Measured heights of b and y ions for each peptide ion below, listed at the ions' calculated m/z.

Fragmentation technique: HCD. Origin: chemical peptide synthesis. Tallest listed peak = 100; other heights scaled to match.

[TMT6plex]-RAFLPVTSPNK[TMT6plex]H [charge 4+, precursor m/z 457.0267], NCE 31
156.077 (100) y1
193.639 (2) b1++
229.158 (1) b2++
257.171 (12) y2++
302.692 (5) b3++
314.192 (4) y3++
359.234 (21) b4++
362.719 (44) y4++
370.215 (6) y8+++
406.235 (8) y5++
407.760 (21) b5++
506.293 (4) y7++
507.819 (36) b7++
513.335 (17) y2
551.335 (70) b8++
554.819 (16) y8++
557.343 (75) b11+++
611.361 (2) y9++
627.378 (8) y3
656.882 (11) b10++
717.461 (6) b4
724.430 (10) y4
811.462 (2) y5
913.582 (5) b6
1014.630 (4) b7
1101.662 (3) b8

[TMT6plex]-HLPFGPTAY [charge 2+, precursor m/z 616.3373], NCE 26
182.081 (11) y1
253.118 (14) y2
367.229 (17) b1
391.232 (24) b5++
439.758 (6) b6++
451.219 (22) y4
480.313 (76) b2
490.282 (48) b7++
508.240 (16) y5
525.800 (44) b8++
724.434 (57) b4
752.361 (27) y7
781.456 (100) b5
979.556 (11) b7
1050.593 (5) b8

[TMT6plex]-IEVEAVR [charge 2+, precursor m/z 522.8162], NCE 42
175.119 (100) y1
274.187 (5) y2
343.254 (20) b1
345.224 (28) y3
472.297 (34) b2
474.267 (2) y4
571.365 (26) b3
573.336 (14) y5
700.408 (53) b4
702.378 (20) y6
771.445 (34) b5

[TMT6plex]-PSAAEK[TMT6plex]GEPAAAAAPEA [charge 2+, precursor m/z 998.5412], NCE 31
219.098 (1) y2
316.150 (28) y3
387.187 (5) y4
414.255 (1) b2
485.292 (2) b3
556.329 (1) b4
614.851 (15) b8++
663.377 (2) b9++
685.372 (3) b5
698.895 (11) b10++
734.414 (20) b11++
769.933 (40) b12++
805.451 (71) b13++
840.970 (100) b14++
954.017 (6) b16++
1042.630 (3) b6
1099.651 (2) b7
1228.694 (9) b8
1311.711 (2) y12
1396.784 (2) b10
1467.821 (2) b11
1538.858 (3) b12
1609.895 (3) b13
1680.932 (6) b14

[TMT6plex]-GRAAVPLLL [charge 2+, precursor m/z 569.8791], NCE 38
132.102 (5) y1
245.186 (18) y2
293.187 (7) b4++
342.721 (18) b5++
391.248 (65) b6++
443.293 (2) b2
447.790 (100) b7++
455.323 (7) y4
504.332 (50) b8++
585.367 (6) b4
684.435 (20) b5
781.488 (2) b6
894.572 (30) b7
1007.656 (3) b8

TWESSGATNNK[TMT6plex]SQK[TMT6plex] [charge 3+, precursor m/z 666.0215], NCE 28
288.134 (40) b2
376.276 (7) y1
417.177 (9) b3
474.816 (5) y4++
504.334 (2) y2
531.837 (8) y5++
588.859 (11) y6++
591.366 (6) y3
639.383 (23) y7++
674.901 (13) y8++
703.412 (40) y9++
746.928 (33) y10++
790.444 (75) y11++
854.965 (100) y12++

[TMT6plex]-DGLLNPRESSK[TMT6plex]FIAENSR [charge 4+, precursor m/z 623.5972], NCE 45
175.119 (61) y1
262.151 (12) y2
345.197 (43) b1
376.194 (36) y3
402.219 (57) b2
498.295 (5) b7++
505.237 (10) y4
515.303 (100) b3
552.654 (14) b11+++
562.817 (2) b8++
576.274 (33) y5
583.986 (3) y13+++
597.346 (6) y8++
601.677 (14) b12+++
606.333 (3) b9++
628.387 (40) b4
639.372 (8) b13+++
640.862 (6) y9++
649.849 (3) b10++
663.051 (6) b14+++
684.378 (11) y10++
689.358 (15) y6
706.065 (5) b15+++
716.397 (12) y17+++
742.430 (34) b5
748.899 (10) y11++
773.090 (7) b17+++
836.426 (12) y7
875.476 (3) y13++
902.012 (3) b12++
1211.658 (3) b9

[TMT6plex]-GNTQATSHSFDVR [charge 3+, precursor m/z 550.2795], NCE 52
175.119 (48) y1
274.187 (100) y2
287.192 (23) b1
389.214 (2) y3
401.235 (35) b2
502.282 (20) b3
536.283 (1) y4
623.315 (6) y5
630.341 (20) b4
701.378 (7) b5
760.374 (1) y6
802.426 (2) b6
847.406 (1) y7

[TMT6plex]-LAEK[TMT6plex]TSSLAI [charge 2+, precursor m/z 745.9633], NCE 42
132.102 (7) y1
203.139 (8) y2
343.254 (63) b1
414.291 (37) b2
501.323 (18) b5++
543.334 (43) b3
544.839 (48) b6++
588.355 (100) b7++
644.897 (32) b8++
680.416 (16) b9++
900.592 (3) b4
948.593 (7) y7
1077.635 (3) y8
1088.672 (2) b6
1148.672 (9) y9
1175.704 (4) b7

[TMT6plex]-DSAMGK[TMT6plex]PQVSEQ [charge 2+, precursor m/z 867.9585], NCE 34
147.076 (15) y1
276.119 (2) y2
345.197 (66) b1
363.151 (3) y3
432.229 (23) b2
462.219 (4) y4
503.266 (33) b3
524.797 (78) b6++
573.323 (7) b7++
634.307 (23) b4
637.352 (100) b8++
686.887 (48) b9++
687.331 (22) y6
691.328 (17) b5
730.403 (42) b10++
794.924 (46) b11++
1044.589 (4) y7
1048.586 (18) b6
1101.610 (13) y8
1232.651 (5) y9
1273.698 (3) b8
1303.688 (3) y10
1390.720 (8) y11

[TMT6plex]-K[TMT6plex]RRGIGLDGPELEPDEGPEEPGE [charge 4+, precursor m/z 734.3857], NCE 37
148.060 (7) y1
205.082 (14) y2
302.135 (100) y3
431.177 (2) y4
450.319 (2) b3++
452.294 (12) b8+++
503.652 (2) b10+++
546.667 (11) b11+++
584.361 (5) b12+++
587.428 (1) b1
620.424 (3) b7++
627.375 (21) b13+++
659.726 (4) b14+++
677.938 (98) b8++
698.069 (27) b15+++
706.449 (3) b9++
741.083 (8) b16+++
760.090 (15) b17+++
792.441 (4) b18+++
819.496 (14) b11++
835.455 (10) b19+++
876.038 (5) b12++
878.469 (6) b20+++
940.560 (28) b13++
1046.599 (14) b15++
1111.121 (5) b16++
1139.631 (14) b17++
1354.868 (2) b8